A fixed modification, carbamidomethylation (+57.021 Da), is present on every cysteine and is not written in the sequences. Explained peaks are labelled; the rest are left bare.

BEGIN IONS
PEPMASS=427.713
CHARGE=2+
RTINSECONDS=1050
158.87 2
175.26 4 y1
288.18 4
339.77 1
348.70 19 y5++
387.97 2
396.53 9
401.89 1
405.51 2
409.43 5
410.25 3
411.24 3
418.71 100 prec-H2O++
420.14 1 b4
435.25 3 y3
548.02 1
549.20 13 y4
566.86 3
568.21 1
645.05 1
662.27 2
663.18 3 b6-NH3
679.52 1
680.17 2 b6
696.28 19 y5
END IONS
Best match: GTFNM[Oxidation]IR (0.99)
Share of listed intensity explained: 80%
Backbone bonds with an ion: 4 of 6
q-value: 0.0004
From protein: 3-oxoacyl-[acyl-carrier-protein] reductase (C8U37_10975, A0A2T5IKF3)
Position in protein: 115-121
Species: Trichococcus patagoniensis

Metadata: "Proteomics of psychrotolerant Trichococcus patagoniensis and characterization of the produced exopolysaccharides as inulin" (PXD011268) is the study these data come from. Material from Trichococcus patagoniensis was analysed. Protein digestion was performed with trypsin. Acquired on LTQ Orbitrap with CID. Fragment tolerance: 0.5 m/z.